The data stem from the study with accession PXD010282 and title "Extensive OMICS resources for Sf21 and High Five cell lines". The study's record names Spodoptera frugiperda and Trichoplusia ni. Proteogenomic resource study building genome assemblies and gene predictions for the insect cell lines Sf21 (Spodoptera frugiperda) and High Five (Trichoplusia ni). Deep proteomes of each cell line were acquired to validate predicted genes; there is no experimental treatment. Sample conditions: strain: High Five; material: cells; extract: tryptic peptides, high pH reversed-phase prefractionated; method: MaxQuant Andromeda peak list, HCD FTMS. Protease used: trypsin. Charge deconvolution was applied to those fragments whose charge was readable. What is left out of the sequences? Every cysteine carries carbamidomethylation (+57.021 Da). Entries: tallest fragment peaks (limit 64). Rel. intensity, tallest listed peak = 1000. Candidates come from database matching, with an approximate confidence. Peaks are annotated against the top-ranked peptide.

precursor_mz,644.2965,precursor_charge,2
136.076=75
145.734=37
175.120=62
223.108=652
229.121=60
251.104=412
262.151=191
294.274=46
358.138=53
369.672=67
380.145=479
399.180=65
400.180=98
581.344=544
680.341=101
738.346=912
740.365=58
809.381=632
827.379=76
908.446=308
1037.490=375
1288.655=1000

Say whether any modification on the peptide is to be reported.
No modification to report.

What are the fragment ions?
| m/z | ion |
|---|---|
| 136.076 | imm(Y) |
| 175.120 | y1 |
| 223.108 | a2 |
| 229.121 | internal-EV |
| 251.104 | b2 |
| 262.151 | y2 |
| 369.672 | y6 2+ |
| 380.145 | b3 |
| 738.346 | y6 |
| 809.381 | y7 |
| 908.446 | y8 |
| 1037.490 | y9 |

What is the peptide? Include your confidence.
SYEVAPTYDSR
Certainty: 99%